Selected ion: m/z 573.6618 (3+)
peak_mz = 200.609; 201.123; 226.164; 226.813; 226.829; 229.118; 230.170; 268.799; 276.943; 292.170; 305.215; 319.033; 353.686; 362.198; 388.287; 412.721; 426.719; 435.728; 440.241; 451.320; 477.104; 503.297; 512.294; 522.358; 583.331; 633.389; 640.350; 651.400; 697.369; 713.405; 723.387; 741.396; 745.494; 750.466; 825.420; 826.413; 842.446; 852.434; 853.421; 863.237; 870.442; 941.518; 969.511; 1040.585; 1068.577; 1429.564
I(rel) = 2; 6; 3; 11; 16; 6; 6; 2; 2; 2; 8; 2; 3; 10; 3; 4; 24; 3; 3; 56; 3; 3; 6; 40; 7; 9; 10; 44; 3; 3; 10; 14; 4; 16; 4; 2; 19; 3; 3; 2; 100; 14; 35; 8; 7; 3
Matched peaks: 451.320 is y1 +K[TMTpro], 226.164 is y1(2+), 522.358 is y2 +A, 651.400 is y3 +E, 750.466 is y4 +V, 512.294 is b4, 583.331 is b5 +A, 292.170 is b5(2+), 640.350 is b6 +G, 741.396 is b7 +T, 870.442 is b8 +E, 435.728 is b8(2+), 969.511 is b9 +V, 1068.577 is b10 +V, 633.389 is y3-18, 723.387 is b7-18, 362.198 is b7-18(2+), 852.434 is b8-18, 853.421 is b8-17, 426.719 is b8-18(2+), 713.405 is a7, 842.446 is a8, 941.518 is a9, 1040.585 is a10, 201.123 is int(EV-28), 229.118 is int(EV), 305.215 is whole tag
Best hit: RIQNAGTEVVEAK[TMTpro] (confidence 99%)
Mods: a TMTpro tag on K13 | Theoretical neutral mass: 1717.9647 Da | Intensity explained: 86% | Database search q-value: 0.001

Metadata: Enzymatic digestion was performed using trypsin. MS/MS acquired on Orbitrap Fusion Lumos.